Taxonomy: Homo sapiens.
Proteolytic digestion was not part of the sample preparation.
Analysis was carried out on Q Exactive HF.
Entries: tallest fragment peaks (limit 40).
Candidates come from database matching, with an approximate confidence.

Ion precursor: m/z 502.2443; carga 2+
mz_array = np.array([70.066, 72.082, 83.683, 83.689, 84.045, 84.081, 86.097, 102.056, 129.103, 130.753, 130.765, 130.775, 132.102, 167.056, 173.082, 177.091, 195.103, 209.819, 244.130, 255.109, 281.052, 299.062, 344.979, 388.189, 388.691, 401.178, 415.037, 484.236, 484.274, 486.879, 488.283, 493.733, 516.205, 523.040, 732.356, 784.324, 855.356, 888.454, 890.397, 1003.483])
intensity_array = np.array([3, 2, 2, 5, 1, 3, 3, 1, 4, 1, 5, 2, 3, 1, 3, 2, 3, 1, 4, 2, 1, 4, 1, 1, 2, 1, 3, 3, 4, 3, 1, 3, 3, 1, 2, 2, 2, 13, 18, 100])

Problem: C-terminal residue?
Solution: Residue: leucine or isoleucine (L/I).

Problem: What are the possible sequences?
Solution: DREDREAL
Est. probability: 99%
Other candidates: n/a

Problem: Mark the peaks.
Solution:
| m/z | ion |
|---|---|
| 84.045 | E-H2O immonium |
| 86.097 | L/I immonium |
| 102.056 | E immonium |
| 132.102 | y1 |
| 255.109 | b2-NH3 |
| 401.178 | b3 |
| 488.283 | y4 |
| 493.733 | prec-NH3++ |
| 516.205 | b4 |
| 732.356 | y6 |
| 784.324 | b6-NH3 |
| 855.356 | b7-NH3 |
| 888.454 | y7 |
| 1003.483 | prec |